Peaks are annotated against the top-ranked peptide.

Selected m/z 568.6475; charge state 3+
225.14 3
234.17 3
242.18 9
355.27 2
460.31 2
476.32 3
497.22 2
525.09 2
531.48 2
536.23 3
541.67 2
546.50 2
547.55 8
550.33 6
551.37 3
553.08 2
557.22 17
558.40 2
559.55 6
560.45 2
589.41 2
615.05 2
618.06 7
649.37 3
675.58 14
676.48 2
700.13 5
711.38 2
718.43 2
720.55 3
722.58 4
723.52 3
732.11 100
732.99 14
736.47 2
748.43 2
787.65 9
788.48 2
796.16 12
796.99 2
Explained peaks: 234.17 = y2 +SK, 476.32 = y4 +LE, 589.41 = y5 +L, 718.43 = y6 +E, 618.06 = y10²⁺, 675.58 = y11²⁺ +D, 732.11 = y12²⁺ +L, 796.16 = y13²⁺ +Q, 242.18 = b2 +LQ, 355.27 = b3 +L, 711.38 = b6 +DLQ, 615.05 = b10²⁺, 225.14 = b2-NH3
Candidate: LQLDLQKM[Oxidation]ELLESK
Certainty: 0.99
Also possible: n/a
Modified residues: oxidation on M8 | Chemical formula: C74H130N18O25S | Precursor error: +1.8 ppm | Share of listed intensity explained: 58% | Neutral mass: 1702.921 Da | Order not shown by the fragments: L5-Q6, K7-M8, L11-E12, S13-K14

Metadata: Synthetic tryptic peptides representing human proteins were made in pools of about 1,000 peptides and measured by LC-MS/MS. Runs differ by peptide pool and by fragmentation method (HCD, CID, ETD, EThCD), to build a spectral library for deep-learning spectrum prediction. Recorded for this sample: run type: standard; material: synthetic tryptic peptide pool. Which instrument and fragmentation? Orbitrap Fusion ETD and CID. Fragment masses are of low resolution, good to about 0.5 m/z. Origin: chemical peptide synthesis.